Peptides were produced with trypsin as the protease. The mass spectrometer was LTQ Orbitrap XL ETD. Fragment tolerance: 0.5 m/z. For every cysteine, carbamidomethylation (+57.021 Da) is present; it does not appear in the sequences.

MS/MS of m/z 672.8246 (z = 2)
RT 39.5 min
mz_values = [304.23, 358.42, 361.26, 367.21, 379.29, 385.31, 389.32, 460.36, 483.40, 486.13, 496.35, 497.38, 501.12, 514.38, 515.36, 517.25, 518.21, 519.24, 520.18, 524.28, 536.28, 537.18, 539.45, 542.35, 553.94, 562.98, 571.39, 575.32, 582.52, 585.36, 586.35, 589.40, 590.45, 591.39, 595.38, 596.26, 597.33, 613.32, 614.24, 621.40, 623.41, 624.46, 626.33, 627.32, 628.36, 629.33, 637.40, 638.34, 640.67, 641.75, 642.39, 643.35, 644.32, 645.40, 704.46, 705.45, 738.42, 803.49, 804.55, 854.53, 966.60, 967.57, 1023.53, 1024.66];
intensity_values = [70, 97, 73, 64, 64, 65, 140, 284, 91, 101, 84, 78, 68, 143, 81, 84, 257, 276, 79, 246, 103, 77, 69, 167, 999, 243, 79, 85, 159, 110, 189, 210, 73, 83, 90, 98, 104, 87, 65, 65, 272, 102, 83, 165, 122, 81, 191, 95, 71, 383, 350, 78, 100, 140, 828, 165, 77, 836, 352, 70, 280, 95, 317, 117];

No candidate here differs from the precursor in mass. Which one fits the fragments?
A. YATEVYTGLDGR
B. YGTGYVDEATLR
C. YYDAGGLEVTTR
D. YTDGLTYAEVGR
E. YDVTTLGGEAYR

Answer: B (YGTGYVDEATLR).

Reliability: 0.99
Assignments:
  389.32 y3
  460.36 y4
  589.40 y5
  704.46 y6
  803.49 y7
  966.60 y8
  1023.53 y9
  562.98 y10^2
  591.39 y11^2
  379.29 b4
  542.35 b5
  571.39 y5-18
  553.94 y10-18^2
  304.23 b3-18
  361.26 b4-18
  524.28 b5-18
  623.41 b6-18
  738.42 b7-18
  514.38 a5
  613.32 a6
  590.45 y5 13C
  624.46 b6-18 13C
  705.45 y6 13C
  804.55 y7 13C
  967.57 y8 13C
  1024.66 y9 13C